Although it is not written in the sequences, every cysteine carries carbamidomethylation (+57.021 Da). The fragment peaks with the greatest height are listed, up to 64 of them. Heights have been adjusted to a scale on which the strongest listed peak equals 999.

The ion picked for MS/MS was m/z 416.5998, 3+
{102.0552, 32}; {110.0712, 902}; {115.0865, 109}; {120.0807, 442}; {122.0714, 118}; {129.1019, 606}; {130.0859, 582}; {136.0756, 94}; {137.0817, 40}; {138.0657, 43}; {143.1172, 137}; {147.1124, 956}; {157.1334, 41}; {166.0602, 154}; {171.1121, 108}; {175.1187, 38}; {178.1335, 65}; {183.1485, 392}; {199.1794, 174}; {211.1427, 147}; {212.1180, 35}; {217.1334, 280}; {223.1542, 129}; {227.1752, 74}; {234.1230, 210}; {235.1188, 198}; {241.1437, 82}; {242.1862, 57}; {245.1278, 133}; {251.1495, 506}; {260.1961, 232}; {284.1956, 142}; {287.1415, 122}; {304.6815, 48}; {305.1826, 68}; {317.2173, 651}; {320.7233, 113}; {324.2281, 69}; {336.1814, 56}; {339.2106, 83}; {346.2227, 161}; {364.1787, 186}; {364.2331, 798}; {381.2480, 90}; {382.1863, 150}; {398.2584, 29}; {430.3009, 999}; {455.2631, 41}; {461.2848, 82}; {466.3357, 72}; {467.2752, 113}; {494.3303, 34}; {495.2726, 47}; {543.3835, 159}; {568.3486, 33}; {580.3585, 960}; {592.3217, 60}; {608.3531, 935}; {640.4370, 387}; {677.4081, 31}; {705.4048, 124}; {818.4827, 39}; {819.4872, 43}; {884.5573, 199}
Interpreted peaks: [(147.1124, "y1+"), (260.1961, "y2+"), (317.2173, "y3+"), (430.3009, "y4+"), (543.3835, "y5+"), (640.4370, "y6+"), (320.7233, "y6++"), (884.5573, "y8+"), (227.1752, "b2+"), (364.2331, "b3+"), (461.2848, "b4+"), (608.3531, "b5+"), (304.6815, "b5++"), (705.4048, "b6+"), (818.4827, "b7+"), (129.1019, "y1-H2O+"), (130.0859, "y1-NH3+"), (242.1862, "y2-H2O+"), (346.2227, "b3-H2O+"), (199.1794, "a2+"), (580.3585, "a5+"), (677.4081, "a6+"), (143.1172, "int. IG-CO"), (171.1121, "int. IG"), (183.1485, "int. PI-CO"), (211.1427, "int. PI"), (217.1334, "int. PF-CO"), (223.1542, "int. LH-CO"), (235.1188, "int. HP"), (245.1278, "int. PF"), (251.1495, "int. LH"), (284.1956, "int. IIG"), (324.2281, "int. PII"), (381.2480, "int. PIIG"), (382.1863, "int. HPF"), (455.2631, "int. PFPI"), (494.3303, "int. PIIGL"), (495.2726, "int. LHPF"), (568.3486, "int. PFPII"), (110.0712, "imm(H)"), (120.0807, "imm(F)")]
Leading candidate: LLHPFPIIGLK - very strong
Calculated mass: 1246.7802 Da
Mass error: -2.1 ppm
Matched intensity: 87%
Backbone bonds with an ion: 9 of 10
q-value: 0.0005
Order taken from the database: none

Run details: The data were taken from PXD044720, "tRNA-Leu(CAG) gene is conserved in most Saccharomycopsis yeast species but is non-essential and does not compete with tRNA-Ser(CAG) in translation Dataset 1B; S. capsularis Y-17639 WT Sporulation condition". This one is from Saccharomycopsis capsularis. Sample details: strain: Y-17639; genotype: wild type; material: cells; medium: YM agar; time: 24 days; condition: sporulation. Enzyme: trypsin. Measured on Q Exactive. Processing: isotope clusters collapsed and converted to charge 1; other peaks left as measured.